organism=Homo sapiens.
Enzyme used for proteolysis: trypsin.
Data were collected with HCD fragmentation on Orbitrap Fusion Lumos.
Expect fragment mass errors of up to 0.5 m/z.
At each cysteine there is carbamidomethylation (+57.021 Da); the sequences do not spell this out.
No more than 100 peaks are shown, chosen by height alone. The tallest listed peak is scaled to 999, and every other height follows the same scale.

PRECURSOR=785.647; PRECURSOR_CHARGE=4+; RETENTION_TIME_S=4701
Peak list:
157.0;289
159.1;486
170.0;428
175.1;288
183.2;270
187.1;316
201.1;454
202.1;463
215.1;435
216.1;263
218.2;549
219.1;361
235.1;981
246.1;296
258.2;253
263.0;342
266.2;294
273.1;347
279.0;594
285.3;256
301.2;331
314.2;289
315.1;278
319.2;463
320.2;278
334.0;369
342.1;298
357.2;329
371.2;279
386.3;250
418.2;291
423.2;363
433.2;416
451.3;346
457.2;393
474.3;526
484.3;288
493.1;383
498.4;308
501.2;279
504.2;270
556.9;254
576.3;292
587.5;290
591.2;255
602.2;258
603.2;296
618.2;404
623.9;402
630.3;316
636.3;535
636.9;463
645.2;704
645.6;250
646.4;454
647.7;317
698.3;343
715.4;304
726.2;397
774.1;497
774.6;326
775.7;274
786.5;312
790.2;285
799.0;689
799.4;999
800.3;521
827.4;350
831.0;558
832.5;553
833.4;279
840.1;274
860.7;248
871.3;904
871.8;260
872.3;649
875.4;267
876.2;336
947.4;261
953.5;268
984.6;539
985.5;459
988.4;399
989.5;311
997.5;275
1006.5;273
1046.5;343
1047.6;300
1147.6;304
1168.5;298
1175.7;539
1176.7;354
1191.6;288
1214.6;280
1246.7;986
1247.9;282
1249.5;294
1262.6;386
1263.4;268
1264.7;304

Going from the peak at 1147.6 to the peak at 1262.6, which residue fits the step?
The residue mass of aspartate (D) is 115.0, which matches the gap of 115.0.

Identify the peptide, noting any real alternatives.
AAFAHFPELYDFALSNVAEVDTRESLVK (98%)

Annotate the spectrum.
y2 +VK	246.1
y7	832.5
y9 +VD	1046.5
y10 +E	1175.7
y11 +A	1246.7
y14²⁺ +SNV	774.1
y18²⁺	997.5
y22²⁺	1247.9
b5	498.4
b6 +F	645.2
b8 +PE	871.3
b9 +L	984.6
b10 +Y	1147.6
b11 +D	1262.6
y8 or b17²⁺	947.4
y7 isotope	833.4
y10 isotope	1176.7
b11 isotope	1263.4

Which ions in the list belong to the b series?
b5, b6, b8, b9, b10 and b11.

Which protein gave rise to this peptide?
RNA helicase aquarius (AQR, O60306), residues 340 to 367.

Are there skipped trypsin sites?
Yes, 1: after R23.

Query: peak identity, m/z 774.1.
m/z 774.1 is identified as y14²⁺, representing the last 14 residues (SNVAEVDTRESLVK), charge 2+.